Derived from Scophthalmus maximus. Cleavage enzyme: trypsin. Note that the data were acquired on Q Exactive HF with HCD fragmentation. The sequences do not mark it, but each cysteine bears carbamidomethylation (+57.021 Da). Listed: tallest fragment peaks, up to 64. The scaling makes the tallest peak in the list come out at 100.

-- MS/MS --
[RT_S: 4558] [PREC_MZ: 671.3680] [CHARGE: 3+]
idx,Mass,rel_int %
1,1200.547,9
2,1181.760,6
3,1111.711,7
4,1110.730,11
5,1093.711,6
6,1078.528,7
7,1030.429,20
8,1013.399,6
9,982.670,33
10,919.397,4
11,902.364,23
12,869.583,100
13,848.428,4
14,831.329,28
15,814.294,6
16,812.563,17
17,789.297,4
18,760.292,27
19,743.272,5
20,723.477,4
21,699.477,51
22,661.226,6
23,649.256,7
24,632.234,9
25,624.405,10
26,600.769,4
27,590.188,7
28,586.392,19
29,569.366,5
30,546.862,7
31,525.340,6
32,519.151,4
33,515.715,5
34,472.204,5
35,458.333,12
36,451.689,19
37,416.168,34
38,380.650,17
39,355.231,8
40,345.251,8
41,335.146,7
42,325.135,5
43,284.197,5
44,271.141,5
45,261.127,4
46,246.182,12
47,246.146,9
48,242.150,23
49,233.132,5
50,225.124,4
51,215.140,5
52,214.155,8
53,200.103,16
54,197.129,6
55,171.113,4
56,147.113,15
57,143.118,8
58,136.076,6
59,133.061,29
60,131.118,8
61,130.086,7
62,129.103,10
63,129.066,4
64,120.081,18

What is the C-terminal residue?
K, lysine.

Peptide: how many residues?
18 residues long.

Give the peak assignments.
y1+ 147.113
y2+ 246.182
y3+ 345.251
y4+ 458.333
y5+ 586.392
y6+ 699.477
y7+ 812.563
y8+ 869.583
y9+ 982.670
y10+ 1110.730
y11+ 1181.760
b2+ 242.150
b4+ 472.204
b5+ 632.234
b6+ 760.292
b7+ 831.329
b8+ 902.364
b9+ 1030.429
b11+ 1200.547
y1-H2O+ 129.103
y1-NH3+ 130.086
y5-NH3+ 569.366
y10-NH3+ 1093.711
b2-NH3+ 225.124
b6-NH3+ 743.272
b7-NH3+ 814.294
b9-NH3+ 1013.399
a2+ 214.155
int. LG-CO 143.118
int. LG 171.113
int. QA 200.103
int. QAA 271.141
int. LGI 284.197
int. QDDC 519.151

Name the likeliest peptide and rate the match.
LQDDCQAAQLGILQLVVK (near certain)

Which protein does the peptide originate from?
Uncharacterized protein (F2P81_025587, A0A6A4RT24), residues 616 to 633 (not unique: other genes encoding it, 2).

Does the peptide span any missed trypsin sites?
No site was missed.

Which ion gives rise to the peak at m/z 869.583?
That's y8+ at m/z 869.583, in other words the last 8 residues (GILQLVVK), charge 1+.